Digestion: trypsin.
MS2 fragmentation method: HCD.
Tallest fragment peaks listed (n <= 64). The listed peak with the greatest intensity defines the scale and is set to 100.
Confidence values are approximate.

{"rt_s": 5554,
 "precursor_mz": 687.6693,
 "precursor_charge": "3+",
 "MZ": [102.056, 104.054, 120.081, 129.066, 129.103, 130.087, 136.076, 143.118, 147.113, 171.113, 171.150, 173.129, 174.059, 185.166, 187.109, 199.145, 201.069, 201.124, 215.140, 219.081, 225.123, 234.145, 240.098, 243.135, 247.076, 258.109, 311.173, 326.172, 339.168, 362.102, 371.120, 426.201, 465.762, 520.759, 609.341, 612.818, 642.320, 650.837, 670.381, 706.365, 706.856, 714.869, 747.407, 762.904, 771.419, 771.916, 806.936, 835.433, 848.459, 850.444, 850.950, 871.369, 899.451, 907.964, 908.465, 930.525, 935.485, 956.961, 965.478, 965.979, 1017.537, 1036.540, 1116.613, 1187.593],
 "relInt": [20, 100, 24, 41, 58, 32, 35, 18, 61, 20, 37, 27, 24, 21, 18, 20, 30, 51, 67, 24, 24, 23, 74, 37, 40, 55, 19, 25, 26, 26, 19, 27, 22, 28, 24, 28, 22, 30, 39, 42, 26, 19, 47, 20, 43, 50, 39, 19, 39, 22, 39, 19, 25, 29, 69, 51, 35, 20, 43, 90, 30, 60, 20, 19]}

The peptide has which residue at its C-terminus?
Lysine (K).

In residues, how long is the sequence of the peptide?
The peptide has 18 residues.

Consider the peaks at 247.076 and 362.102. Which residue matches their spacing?
The interval measures 115.026 and matches aspartate (D), residue mass 115.027.

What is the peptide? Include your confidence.
MDDSALQLNHTANEFARK 0.99

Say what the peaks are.
Imm-E: 102.056
Imm-M: 104.054
Imm-F: 120.081
y1-H2O: 129.103
y1-NH3: 130.087
y1: 147.113
a2: 219.081
b2: 247.076
b3: 362.102
y11-NH3++: 642.320
y11++: 650.837
y12-NH3++: 706.365
y12++: 714.869
y13-NH3++: 762.904
y13++: 771.419
y13++ 13C: 771.916
y14++: 806.936
y7: 835.433
y15++: 850.444
y15++ 13C: 850.950
b16-NH3++: 871.369
y16-NH3++: 899.451
y16++: 907.964
y17-NH3++: 956.961
y17++: 965.478
y17++ 13C: 965.979
y10: 1187.593